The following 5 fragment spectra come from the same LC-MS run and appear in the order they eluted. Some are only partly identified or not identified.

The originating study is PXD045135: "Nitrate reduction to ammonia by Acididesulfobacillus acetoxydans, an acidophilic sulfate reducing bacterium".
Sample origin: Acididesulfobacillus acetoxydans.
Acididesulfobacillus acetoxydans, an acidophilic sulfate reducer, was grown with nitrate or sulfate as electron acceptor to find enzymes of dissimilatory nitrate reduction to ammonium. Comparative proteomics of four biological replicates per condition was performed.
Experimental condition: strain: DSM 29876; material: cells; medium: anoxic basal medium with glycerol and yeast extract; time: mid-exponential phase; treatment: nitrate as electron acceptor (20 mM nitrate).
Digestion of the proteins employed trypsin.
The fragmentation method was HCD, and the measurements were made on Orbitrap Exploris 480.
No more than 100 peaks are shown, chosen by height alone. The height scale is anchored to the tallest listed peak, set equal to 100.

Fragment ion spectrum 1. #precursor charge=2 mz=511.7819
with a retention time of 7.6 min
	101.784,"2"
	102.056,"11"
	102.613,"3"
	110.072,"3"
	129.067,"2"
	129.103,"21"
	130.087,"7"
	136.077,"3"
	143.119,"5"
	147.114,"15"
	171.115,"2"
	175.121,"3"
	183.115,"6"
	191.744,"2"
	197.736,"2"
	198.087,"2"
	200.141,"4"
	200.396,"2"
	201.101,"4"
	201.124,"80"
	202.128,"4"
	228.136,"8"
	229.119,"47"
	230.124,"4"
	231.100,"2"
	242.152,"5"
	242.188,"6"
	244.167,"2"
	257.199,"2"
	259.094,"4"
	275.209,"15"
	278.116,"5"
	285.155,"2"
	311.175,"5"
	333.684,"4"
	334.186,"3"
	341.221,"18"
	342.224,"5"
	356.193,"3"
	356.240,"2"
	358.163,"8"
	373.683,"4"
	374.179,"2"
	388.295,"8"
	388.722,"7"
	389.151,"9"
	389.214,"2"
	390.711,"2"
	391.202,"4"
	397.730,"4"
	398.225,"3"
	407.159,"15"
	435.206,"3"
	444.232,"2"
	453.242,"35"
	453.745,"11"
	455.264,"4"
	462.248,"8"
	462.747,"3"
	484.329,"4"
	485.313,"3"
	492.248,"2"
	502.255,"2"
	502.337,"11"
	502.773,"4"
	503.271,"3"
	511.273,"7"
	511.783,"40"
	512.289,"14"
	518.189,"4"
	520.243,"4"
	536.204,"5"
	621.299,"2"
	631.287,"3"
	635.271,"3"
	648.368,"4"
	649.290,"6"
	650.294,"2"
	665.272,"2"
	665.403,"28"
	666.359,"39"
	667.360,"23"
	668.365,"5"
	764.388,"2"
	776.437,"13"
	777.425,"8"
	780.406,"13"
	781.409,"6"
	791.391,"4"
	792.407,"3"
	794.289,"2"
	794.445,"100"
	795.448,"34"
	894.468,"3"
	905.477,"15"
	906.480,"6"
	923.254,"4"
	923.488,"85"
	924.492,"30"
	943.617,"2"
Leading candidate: VEEYNLKK
Chance of being right: 99%
Mass error: +4.7 ppm | Neutral mass: 1021.549 Da
Assigned peaks: immonium E (102.056); y1-H2O (129.103); y1-NH3 (130.087); immonium Y (136.077); y1 (147.114); int(NL-CO) (200.141); a2 (201.124); a2 M+1 (202.128); int(NL) (228.136); b2 (229.119); b2 M+1 (230.124); int(EE-CO) (231.100); int(LK) (242.188); y2-H2O (257.199); int(EE) (259.094); y2 (275.209); int(YN) (278.116); b3 (358.163); y3 (388.295); y6-H2O^2+ (388.722); int(EYN-H2O) (389.151); y6-NH3^2+ (389.214); int(YNL) (391.202); y6^2+ (397.730); int(EYN) (407.159); y7-H2O^2+ (453.242); y7-H2O^2+ M+1 (453.745); y7^2+ (462.248); y7^2+ M+1 (462.747); y4-H2O (484.329); y4-NH3 (485.313); y4 (502.337); precursor-H2O^2+ (502.773); precursor-H2O^2+ M+1 (503.271); precursor^2+ (511.783); precursor^2+ M+1 (512.289); int(EYNL) (520.243); int(EEYN) (536.204); b5 (635.271); y5 (665.403); y6-H2O (776.437); y6-NH3 (777.425); y6 (794.445); y6 M+1 (795.448); y7-H2O (905.477); y7-H2O M+1 (906.480); y7 (923.488); y7 M+1 (924.492)
Apparently also in the isolation window: AGLNPNNPPK (2+), giving b2 (129.067); b3 (242.152); y2 (244.167); y3 (341.221); b4 (356.193); y4 (455.264); y6 (666.359); y7 (780.406)

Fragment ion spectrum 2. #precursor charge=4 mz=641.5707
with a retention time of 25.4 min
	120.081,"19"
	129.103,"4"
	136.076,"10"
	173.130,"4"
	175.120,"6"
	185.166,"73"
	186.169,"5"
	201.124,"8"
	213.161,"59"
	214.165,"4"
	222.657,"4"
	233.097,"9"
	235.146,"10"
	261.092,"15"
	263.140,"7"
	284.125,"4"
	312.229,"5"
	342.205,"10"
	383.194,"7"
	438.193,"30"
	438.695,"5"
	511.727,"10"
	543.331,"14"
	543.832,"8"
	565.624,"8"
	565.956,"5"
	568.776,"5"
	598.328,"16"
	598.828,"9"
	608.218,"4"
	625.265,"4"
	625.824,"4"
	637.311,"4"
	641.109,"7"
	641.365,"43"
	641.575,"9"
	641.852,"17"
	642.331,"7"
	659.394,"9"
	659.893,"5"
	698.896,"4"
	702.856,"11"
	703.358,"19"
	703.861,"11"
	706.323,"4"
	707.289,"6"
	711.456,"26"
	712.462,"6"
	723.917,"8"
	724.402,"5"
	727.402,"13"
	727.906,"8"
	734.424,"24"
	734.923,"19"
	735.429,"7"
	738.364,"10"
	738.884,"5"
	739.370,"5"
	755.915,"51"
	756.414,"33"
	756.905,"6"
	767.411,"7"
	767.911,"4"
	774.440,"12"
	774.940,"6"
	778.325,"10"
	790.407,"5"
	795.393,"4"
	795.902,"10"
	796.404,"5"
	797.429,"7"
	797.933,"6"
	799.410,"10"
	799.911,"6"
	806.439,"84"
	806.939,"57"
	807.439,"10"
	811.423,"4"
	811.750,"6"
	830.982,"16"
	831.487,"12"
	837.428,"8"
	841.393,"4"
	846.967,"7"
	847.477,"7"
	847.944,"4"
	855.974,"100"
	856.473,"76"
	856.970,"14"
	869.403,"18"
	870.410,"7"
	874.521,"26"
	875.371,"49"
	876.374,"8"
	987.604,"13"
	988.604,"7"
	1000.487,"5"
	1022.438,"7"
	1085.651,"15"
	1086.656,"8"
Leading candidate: MGFDRVYPPGTM[Oxidation]PEEPIADLRR
Chance of being right: 90%
Mass error: +6.9 ppm | Neutral mass: 2562.254 Da
Assigned peaks: immonium F (120.081); immonium Y (136.076); y1 (175.120); y3^2+ (222.657); y15^3+ (565.624); y15^3+ M+1 (565.956); y10^2+ (598.328); y10^2+ M+1 (598.828); precursor-NH3^4+ (637.311); precursor^4+ (641.575); y14-CH4SO^2+ (767.411); y14-CH4SO^2+ M+1 (767.911); y14-H2O^2+ (790.407); y14^2+ (799.410); y14^2+ M+1 (799.911); y21^3+ (811.423); y15^2+ (847.944); b7 (869.403); b7 M+1 (870.410)
Apparently also in the isolation window: VIVTGGGTGGHIYPALAIAR (3+), giving b2 (213.161); b3 (312.229); y7 (711.456); y8 (874.521); y9 (987.604)

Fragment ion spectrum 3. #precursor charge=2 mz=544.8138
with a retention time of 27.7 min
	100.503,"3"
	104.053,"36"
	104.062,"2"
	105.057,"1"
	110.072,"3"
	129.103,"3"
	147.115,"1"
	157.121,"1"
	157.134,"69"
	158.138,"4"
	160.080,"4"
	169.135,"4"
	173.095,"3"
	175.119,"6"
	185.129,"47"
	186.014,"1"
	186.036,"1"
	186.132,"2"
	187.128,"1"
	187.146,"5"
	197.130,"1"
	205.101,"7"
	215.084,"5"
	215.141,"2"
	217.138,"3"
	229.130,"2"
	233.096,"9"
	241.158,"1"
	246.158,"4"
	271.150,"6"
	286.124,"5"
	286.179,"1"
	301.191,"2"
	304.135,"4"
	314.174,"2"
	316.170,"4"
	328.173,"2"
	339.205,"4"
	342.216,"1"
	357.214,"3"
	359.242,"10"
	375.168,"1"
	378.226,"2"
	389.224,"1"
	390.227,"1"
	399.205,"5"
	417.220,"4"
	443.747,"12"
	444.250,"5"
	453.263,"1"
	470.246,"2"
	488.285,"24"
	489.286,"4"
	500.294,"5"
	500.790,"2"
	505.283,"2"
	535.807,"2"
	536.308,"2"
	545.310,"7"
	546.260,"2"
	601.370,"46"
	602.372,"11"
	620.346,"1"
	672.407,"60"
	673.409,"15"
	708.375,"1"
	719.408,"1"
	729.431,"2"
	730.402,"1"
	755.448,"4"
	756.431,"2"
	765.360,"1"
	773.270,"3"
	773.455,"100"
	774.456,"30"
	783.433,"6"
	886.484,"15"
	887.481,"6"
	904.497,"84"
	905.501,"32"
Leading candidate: ALMTALEIAR
Chance of being right: 99%
Mass error: +6.5 ppm | Neutral mass: 1087.613 Da
Assigned peaks: immonium M (104.053); immonium M M+1 (105.057); a2 (157.134); a2 M+1 (158.138); int(TA) (173.095); y1 (175.119); b2 (185.129); b2 M+1 (186.132); int(MT-CO) (205.101); int(MT-H2O) (215.084); y2-NH3 (229.130); int(MT) (233.096); y2 (246.158); int(MTA-H2O) (286.124); int(TAL) (286.179); y5^2+ (301.191); int(MTA) (304.135); int(ALE) (314.174); b3 (316.170); y3-NH3 (342.216); y3 (359.242); y7-H2O^2+ (378.226); a4 (389.224); b4-H2O (399.205); b4 (417.220); y8-H2O^2+ (443.747); y8-H2O^2+ M+1 (444.250); b5-H2O (470.246); y4 (488.285); y4 M+1 (489.286); y9-H2O^2+ (500.294); precursor-H2O^2+ (535.807); precursor-H2O^2+ M+1 (536.308); y5 (601.370); y5 M+1 (602.372); y6 (672.407); y6 M+1 (673.409); y7-H2O (755.448); y7-NH3 (756.431); y7 (773.455); y7 M+1 (774.456); y8-H2O (886.484); y8-H2O M+1 (887.481); y8 (904.497); y8 M+1 (905.501)

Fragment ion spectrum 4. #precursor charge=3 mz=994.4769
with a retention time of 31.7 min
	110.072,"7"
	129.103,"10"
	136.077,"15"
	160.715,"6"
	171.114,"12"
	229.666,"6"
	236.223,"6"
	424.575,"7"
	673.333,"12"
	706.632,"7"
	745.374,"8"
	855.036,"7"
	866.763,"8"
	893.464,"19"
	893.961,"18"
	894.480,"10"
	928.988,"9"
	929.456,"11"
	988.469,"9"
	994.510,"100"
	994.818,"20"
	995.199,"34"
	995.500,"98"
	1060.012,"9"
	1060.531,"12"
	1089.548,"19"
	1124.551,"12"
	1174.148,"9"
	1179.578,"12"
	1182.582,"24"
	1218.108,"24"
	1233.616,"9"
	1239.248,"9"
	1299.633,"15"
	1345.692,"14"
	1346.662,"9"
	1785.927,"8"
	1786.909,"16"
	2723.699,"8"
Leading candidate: AVESGYQGAMMAPTEILAEQHYQSLEK
Chance of being right: 60%
Neutral mass: 2980.409 Da
Assigned peaks: immonium H (110.072); y1-H2O (129.103); immonium Y (136.077); b2 (171.114); y11^2+ (673.333); y15^2+ (893.464); y15^2+ M+1 (893.961); y16^2+ (928.988); precursor-H2O^3+ (988.469); y18^2+ (1060.012); y21-NH3^2+ (1179.578); y11 (1345.692); y15 (1785.927)

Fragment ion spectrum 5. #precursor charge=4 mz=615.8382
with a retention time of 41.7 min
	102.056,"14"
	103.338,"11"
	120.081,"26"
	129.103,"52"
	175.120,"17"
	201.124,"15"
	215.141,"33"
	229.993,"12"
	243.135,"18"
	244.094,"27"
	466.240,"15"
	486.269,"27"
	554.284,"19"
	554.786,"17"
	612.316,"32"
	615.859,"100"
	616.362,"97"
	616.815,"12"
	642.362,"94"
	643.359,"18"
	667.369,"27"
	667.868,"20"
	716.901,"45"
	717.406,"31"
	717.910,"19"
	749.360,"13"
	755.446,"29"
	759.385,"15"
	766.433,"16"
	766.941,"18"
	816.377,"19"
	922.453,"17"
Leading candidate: ELTGTEANIVVLLGKYFPSGSHK
Chance of being right: 90%
Mass error: +7.2 ppm | Neutral mass: 2459.324 Da
Assigned peaks: a1 (102.056); immonium F (120.081); y1-H2O (129.103); a2 (215.141); b2 (243.135); y10^2+ (554.284); y10^2+ M+1 (554.786); y6 (612.316); y12^2+ (667.369); y12^2+ M+1 (667.868); y13^2+ (716.901); y13^2+ M+1 (717.406); y13^2+ M+2 (717.910); y7 (759.385); y14^2+ (766.433); y14^2+ M+1 (766.941); b8 (816.377); y8 (922.453)
Apparently also in the isolation window: GADLAFAMANELGVDVPR (3+), giving y1 (175.120); b3 (244.094); y4 (486.269); y6 (642.362); y7 (755.446)